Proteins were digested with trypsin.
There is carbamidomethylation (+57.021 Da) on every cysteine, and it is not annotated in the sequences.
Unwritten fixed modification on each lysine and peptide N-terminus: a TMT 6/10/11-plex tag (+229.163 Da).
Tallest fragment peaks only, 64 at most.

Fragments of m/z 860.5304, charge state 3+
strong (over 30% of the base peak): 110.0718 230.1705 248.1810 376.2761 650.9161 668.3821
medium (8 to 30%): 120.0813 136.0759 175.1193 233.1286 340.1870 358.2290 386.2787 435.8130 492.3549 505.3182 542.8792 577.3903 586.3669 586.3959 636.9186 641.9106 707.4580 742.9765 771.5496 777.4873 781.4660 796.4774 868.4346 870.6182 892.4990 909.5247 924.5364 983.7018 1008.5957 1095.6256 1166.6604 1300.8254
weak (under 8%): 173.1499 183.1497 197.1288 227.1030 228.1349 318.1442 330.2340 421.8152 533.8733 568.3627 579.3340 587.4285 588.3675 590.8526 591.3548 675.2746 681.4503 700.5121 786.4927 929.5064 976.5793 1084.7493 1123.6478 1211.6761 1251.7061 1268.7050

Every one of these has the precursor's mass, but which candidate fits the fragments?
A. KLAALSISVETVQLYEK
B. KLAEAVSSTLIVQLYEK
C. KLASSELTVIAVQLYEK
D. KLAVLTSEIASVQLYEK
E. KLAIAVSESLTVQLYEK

Pick D, KLAVLTSEIASVQLYEK.

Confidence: secure
Explained peaks: b8++ 650.9161; tag ion 230.1705; y3 668.3821; y1 376.2761; y4 781.4660; y2 505.3182; b8-H2O++ 641.9106; b4++ 435.8130; b6++ 542.8792; b5++ 492.3549; b9++ 707.4580; b11-H2O++ 777.4873; y5 909.5247; b10++ 742.9765; b3++ 386.2787; b7++ 586.3959; imm Y 136.0759; b8 1300.8254; b7-H2O++ 577.3903; y8 1166.6604; y7 1095.6256; y5-NH3 892.4990; b4 870.6182; b3 771.5496; b5 983.7018; y6 1008.5957; b6-H2O++ 533.8733; b1 587.4285; internal-VQ 228.1349; b2 700.5121; b6 1084.7493; b11++ 786.4927